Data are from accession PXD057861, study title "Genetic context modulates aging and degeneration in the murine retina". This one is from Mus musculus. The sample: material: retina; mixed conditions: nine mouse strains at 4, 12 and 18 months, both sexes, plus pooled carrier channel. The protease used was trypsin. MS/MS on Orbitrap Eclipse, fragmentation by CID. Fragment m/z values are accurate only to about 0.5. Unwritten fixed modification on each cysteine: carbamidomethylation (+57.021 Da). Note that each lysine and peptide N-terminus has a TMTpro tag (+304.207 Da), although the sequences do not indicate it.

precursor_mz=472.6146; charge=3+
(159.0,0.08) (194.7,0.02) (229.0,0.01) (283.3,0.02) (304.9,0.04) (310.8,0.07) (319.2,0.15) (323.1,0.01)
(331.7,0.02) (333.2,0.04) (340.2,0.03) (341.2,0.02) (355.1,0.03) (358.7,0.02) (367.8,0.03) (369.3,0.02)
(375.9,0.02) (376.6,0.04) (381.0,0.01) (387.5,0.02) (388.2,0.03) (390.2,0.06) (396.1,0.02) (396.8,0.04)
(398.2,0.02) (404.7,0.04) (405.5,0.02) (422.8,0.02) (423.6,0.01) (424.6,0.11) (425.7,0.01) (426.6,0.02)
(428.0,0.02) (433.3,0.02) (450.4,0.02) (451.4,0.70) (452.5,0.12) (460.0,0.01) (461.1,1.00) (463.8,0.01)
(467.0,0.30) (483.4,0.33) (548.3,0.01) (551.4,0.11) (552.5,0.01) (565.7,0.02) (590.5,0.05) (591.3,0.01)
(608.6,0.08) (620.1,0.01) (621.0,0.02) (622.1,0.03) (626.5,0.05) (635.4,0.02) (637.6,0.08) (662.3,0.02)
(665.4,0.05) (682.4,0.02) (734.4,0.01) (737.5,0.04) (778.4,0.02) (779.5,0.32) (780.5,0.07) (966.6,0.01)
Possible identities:
  FVGGNWK (0.99)
Modified residues: only the fixed ones; Precursor mass error: +0.1 ppm; Matched intensity: 46%; Backbone bonds with an ion: 5 of 6; Taxon: Mus musculus; Cleavage: one end was not made by the enzyme; Order not fixed by the main ion series: F1-V2
Peaks accounted for: y2^2+ (319.2) | y4^2+ (404.7) | y5-H2O^2+ or y5-NH3^2+ (424.6) | y1 (451.4) | y1 isotope (452.5) | precursor-H2O^3+ (467.0) | b2 (551.4) | b2 isotope (552.5) | b3-H2O (590.5) | b3-H2O isotope (591.3) | b3 (608.6) | y2 (637.6) | b4 (665.4) | b5 (779.5) | b5 isotope (780.5)